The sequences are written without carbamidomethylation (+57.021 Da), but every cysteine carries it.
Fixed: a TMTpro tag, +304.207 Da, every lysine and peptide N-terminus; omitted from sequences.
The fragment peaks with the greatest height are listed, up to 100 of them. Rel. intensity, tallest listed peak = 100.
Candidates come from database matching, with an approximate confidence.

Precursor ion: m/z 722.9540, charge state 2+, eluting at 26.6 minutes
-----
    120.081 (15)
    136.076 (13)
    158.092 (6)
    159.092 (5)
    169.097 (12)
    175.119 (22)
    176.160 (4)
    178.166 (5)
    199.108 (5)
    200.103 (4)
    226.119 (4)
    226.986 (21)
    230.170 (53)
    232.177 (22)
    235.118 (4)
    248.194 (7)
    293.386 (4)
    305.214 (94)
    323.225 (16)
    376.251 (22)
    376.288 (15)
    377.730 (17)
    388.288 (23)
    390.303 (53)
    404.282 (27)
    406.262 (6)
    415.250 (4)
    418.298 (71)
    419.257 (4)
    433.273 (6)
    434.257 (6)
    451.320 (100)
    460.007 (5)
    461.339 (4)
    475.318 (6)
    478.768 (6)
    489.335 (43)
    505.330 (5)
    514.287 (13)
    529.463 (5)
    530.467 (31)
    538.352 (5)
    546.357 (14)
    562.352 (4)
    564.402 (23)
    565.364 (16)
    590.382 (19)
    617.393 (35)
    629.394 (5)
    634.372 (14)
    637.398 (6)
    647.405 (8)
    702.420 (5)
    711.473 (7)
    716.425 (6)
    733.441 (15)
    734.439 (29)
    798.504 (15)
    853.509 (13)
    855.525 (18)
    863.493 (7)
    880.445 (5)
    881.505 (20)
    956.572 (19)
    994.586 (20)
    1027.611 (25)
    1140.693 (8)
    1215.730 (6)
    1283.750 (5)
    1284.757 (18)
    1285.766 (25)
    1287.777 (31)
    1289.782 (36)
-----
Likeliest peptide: IATGSFLK, 0.99
Modifications: only the fixed ones; Elemental formula: C55[13C]14H115N11[15N]4O17; Calculated monoisotopic mass: 1443.8946 Da; Backbone bonds with an ion: 7 of 7; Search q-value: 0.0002; From protein: Bifunctional phosphoribosylaminoimidazole carboxylase/phosphoribosylaminoimidazole succinocarboxamide synthetase (Paics, Q9DCL9); Residues: 103-110; Organism: Mus musculus; Measured neutral mass: 1443.893 Da; Residues the ladder does not order: none
Fragment assignments: 120.08 = imm F, 305.21 = tag ion, 390.30 = a1, 418.30 = b1, 419.26 = y5-H2O 2+, 451.32 = y1, 461.34 = a2, 489.34 = b2, 564.40 = y2, 590.38 = b3, 629.39 = b4-H2O, 647.41 = b4, 711.47 = y3, 716.43 = b5-H2O, 734.44 = b5, 798.50 = y4, 853.51 = a6, 855.53 = y5, 863.49 = b6-H2O, 881.51 = b6, 956.57 = y6, 994.59 = b7, 1027.61 = y7

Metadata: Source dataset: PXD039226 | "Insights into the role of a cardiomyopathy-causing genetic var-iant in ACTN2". The sample was obtained from Mus musculus. Conditions of this sample: strain: C57BL/6J; material: embryonic heart ventricle; time: embryonic day 15.5; multiplexed genotypes: wild type and homozygous Actn2 p.Met228Thr (6 each). Proteolysis: trypsin. The measurements were made on Q Exactive HF.